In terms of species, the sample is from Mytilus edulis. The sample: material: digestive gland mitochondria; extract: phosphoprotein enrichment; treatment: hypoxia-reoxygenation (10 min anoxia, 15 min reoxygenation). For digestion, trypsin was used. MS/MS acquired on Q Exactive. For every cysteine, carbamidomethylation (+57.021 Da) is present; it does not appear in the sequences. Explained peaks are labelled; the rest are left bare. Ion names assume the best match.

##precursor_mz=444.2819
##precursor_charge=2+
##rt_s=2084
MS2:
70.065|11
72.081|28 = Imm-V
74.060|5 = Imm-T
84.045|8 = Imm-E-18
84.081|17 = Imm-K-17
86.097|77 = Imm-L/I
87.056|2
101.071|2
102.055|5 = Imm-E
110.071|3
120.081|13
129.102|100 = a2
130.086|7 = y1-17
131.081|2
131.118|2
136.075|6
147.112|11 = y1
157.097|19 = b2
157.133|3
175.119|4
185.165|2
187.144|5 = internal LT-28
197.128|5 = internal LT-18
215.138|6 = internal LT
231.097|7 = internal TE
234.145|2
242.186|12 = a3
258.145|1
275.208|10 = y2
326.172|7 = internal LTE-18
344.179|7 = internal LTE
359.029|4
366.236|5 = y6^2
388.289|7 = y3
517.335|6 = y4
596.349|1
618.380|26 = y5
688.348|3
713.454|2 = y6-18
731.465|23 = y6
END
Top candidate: GVLTELKK [very high, 99%]
Modified residues: none; Error: +0.5 ppm; Share of listed intensity explained: 87%; Backbone bonds with an ion: 6 of 7; Order not shown by the fragments: G1-V2